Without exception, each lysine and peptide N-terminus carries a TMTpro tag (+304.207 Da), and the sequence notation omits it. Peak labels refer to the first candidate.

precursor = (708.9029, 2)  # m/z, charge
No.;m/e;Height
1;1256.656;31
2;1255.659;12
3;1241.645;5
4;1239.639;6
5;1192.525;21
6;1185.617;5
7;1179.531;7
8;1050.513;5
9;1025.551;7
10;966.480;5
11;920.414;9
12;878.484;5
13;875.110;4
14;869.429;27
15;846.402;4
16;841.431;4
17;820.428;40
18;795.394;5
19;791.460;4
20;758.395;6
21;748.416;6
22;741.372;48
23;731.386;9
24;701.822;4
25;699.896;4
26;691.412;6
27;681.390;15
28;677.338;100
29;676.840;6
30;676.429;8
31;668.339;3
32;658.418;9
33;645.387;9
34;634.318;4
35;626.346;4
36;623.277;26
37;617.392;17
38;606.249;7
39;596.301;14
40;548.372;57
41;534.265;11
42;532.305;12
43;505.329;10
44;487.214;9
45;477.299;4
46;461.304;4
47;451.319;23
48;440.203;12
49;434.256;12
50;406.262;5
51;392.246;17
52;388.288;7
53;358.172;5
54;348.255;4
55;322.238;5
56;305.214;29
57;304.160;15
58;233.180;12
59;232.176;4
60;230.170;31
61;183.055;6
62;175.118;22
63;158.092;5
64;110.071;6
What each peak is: 451.319 (y(1)+) | 548.372 (y(2)+) | 676.429 (y(3)+) | 791.460 (y(4)+) | 878.484 (y(5)+) | 1025.551 (y(6)+) | 392.246 (b(1)+) | 626.346 (b(3)+) | 741.372 (b(4)+) | 869.429 (b(5)+) | 966.480 (b(6)+) | 658.418 (y(3)-H2O+) | 841.431 (a(5)+) | 699.896 (p-H2O++) | 305.214 (tag ion)
Peptide matches:
1. SFSDQPK (99%)
Formula: C51[13C]14H103N11[15N]4O19; Calculated monoisotopic mass: 1415.7906 Da; Error: +0.5 ppm; Bond coverage: 6 of 6; Protein match: Oxysterols receptor LXR-beta (Nr1h2, Q60644); Residues: 227-233; Organism: Mus musculus; Observed mass: 1415.791 Da; Residues whose order the peaks leave open: none

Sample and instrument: The analysed material came from Mus musculus. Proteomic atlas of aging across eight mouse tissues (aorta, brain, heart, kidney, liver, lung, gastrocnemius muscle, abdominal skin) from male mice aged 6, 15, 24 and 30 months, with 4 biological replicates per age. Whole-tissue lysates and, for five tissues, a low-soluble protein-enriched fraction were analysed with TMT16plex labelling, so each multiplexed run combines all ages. Experimental condition: strain: C57BL/6J; genotype: wild type; mixed in run: ages 6, 15, 24 and 30 months. Proteins were cut into peptides with trypsin. Measurements were performed with Orbitrap Fusion Lumos as the instrument.